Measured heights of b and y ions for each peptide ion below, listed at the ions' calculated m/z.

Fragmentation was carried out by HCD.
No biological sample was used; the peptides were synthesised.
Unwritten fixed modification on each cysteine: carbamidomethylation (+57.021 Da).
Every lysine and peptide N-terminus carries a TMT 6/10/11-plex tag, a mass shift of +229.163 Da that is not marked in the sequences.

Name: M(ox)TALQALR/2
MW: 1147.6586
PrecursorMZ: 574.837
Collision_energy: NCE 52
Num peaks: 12
175.119 999 y1
288.203 100 y2
359.240 100 y3
377.206 30 b1
478.253 70 b2
487.299 60 y4
549.290 90 b3
600.383 40 y5
662.374 30 b4
671.420 519 y6
772.468 80 y7
790.433 10 b5

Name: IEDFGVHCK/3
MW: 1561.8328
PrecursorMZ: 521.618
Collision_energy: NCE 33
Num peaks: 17
337.186 939 y3++
343.254 90 b1
376.276 300 y1
386.720 50 y4++
415.231 90 y5++
472.297 90 b2
488.765 559 y6++
514.274 90 b7++
536.306 999 y2
546.279 20 y7++
587.324 619 b3
610.800 50 y8++
673.365 360 y3
734.392 60 b4
791.414 679 b5
829.455 20 y5
890.482 559 b6

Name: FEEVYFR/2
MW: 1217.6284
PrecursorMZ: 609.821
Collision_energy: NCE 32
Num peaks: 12
175.119 829 y1
322.187 80 y2
377.239 140 b1
485.251 90 y3
506.281 250 b2
584.319 340 y4
635.324 589 b3
713.362 250 y5
734.392 869 b4
842.404 230 y6
897.456 999 b5
1044.524 350 b6

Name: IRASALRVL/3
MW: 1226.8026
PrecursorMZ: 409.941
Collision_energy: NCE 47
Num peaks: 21
132.102 269 y1
231.170 269 y2
250.181 551 b2++
250.681 115 y4++
285.700 166 b3++
286.200 38 y5++
329.216 666 b4++
329.716 205 y6++
343.254 999 b1
364.734 563 b5++
365.235 192 y7++
387.271 423 y3
421.276 192 b6++
443.285 77 y8++
500.355 218 y4
571.393 154 y5
657.424 154 b4
658.425 243 y6
728.462 141 b5
729.462 192 y7
841.546 51 b6

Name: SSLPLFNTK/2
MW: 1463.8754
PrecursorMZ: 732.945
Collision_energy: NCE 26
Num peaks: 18
317.202 130 b1
376.276 120 y1
404.234 200 b2
474.789 70 y6++
477.323 110 y2
517.318 849 b3
531.331 20 y7++
591.366 150 y3
614.371 20 b4
727.455 120 b5
738.435 130 y4
851.519 40 y5
874.524 90 b6
948.572 999 y6
988.567 70 b7
1061.656 90 y7
1089.614 50 b8
1148.688 100 y8

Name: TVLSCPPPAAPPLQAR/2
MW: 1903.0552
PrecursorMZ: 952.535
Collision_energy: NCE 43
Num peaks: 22
175.119 230 y1
246.156 60 y2
331.218 999 b1
374.215 50 y3
430.286 839 b2
460.769 20 y9++
487.299 20 y4
509.296 40 y10++
543.370 450 b3
584.352 60 y5
630.402 240 b4
681.404 340 y6
752.441 80 y7
790.433 140 b5
823.478 30 y8
887.486 10 b6
920.531 110 y9
1017.584 120 y10
1114.637 220 y11
1274.667 30 y12
1361.699 40 y13
1474.783 20 y14

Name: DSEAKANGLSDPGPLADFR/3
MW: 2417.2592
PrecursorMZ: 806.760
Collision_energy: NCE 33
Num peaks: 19
175.119 30 y1
322.187 420 y2
345.197 40 b1
495.287 30 b5++
530.806 30 b6++
561.272 30 b3
587.827 50 b7++
616.338 40 b8++
672.880 60 b9++
716.396 40 b10++
718.388 10 y6
773.909 999 b11++
775.410 20 y7
850.946 40 b13++
872.462 490 y8
1037.542 10 y18++
1049.047 120 b17++
1074.521 10 y10
1122.581 10 b18++

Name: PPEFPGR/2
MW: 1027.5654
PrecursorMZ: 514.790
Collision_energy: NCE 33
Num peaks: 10
175.119 649 y1
232.140 30 y2
327.223 80 b1
329.193 250 y3
476.262 989 y4
553.318 999 b3
605.304 40 y5
700.387 769 b4
702.357 500 y6
854.461 290 b6